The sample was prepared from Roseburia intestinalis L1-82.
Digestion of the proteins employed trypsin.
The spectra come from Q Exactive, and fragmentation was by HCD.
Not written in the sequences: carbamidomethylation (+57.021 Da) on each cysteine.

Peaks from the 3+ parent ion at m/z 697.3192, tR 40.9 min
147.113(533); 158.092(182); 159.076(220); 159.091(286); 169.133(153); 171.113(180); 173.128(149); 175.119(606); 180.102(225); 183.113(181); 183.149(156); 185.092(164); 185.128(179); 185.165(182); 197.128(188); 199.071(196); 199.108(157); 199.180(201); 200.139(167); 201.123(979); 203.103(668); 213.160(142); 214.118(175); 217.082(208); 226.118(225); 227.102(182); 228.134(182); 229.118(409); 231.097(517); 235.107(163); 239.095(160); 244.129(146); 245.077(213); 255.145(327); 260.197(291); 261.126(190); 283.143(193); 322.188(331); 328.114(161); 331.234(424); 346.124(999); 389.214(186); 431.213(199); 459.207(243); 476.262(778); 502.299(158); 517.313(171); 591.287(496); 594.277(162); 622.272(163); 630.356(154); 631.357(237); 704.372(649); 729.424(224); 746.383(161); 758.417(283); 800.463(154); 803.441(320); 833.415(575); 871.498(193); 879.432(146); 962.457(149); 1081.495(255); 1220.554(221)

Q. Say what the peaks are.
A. {"346.12": "b3+", "203.10": "a2+", "833.42": "y7+", "147.11": "y1+", "231.10": "b2+", "331.23": "y3+", "260.20": "y2+", "159.09": "immonium W", "459.21": "b4+", "631.36": "y5+", "1220.55": "y12+", "431.21": "a4+", "517.31": "y4+", "622.27": "b5+", "594.28": "a5+", "328.11": "b3-H2O+", "746.38": "y6+", "962.46": "y8+"}

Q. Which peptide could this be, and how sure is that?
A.
* TEDIYFTGGGSESDNWALK: 0.99

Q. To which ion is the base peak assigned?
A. m/z 346.124 is labelled b3+, which refers to the first 3 residues (TED), charge 1+.

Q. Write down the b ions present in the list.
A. b2, b3, b4 and b5.

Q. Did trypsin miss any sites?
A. No site was missed.

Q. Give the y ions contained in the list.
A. y1, y2, y3, y4, y5, y6, y7, y8 and y12.